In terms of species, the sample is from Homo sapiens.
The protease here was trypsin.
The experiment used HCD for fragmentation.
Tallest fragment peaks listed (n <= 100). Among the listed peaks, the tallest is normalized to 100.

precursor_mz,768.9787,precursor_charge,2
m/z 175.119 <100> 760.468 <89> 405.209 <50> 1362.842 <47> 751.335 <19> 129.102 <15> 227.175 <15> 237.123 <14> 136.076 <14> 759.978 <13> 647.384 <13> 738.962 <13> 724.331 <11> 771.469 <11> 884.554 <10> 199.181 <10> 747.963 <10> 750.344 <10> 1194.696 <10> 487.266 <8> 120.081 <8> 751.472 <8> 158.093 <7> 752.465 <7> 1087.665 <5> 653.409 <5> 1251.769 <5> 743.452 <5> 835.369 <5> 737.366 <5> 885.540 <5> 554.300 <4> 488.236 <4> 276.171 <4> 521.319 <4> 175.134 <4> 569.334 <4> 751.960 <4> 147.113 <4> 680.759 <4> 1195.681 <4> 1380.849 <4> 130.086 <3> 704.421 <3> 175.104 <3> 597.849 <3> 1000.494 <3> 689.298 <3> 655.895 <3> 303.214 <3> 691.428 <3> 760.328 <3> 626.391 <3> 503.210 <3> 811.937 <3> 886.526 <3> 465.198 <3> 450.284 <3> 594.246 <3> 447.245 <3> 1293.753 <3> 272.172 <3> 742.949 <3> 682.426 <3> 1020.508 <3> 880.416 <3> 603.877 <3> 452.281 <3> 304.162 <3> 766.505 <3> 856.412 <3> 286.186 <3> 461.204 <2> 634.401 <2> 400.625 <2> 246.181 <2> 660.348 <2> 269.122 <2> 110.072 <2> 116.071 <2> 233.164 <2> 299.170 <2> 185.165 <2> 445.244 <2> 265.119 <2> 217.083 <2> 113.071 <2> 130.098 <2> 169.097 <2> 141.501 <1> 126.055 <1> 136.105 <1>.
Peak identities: 175.119 = y1, 760.468 = parent-NH3 2+, 1362.842 = b12, 227.175 = b2, 759.978 = parent-H2O 2+, 647.384 = y11-NH3 2+, 771.469 = y6, 884.554 = y7, 199.181 = a2, 1194.696 = y10-NH3, 120.081 = imm. F, 158.093 = y1-NH3, 1087.665 = b10, 653.409 = b6, 885.540 = b8-H2O, 276.171 = internal-FK, 521.319 = y4, 569.334 = y9-NH3 2+, 597.849 = y10-NH3 2+, 655.895 = y11 2+, 303.214 = y2, 886.526 = b8-NH3, 450.284 = y3, 1293.753 = y11-NH3, 452.281 = b8 2+, 766.505 = b7, 286.186 = y2-NH3, 634.401 = y5, 110.072 = imm. H
Putative peptide: ILVGNRLHLAFKR [confident, 99%]
Modifications: none
Chemical formula: C71H121N23O15
Precursor mass error: +1.0 ppm
Cleavages seen: 8 of 12
Neutral mass: 1535.943 Da
Stretches of unproven order: V3-R6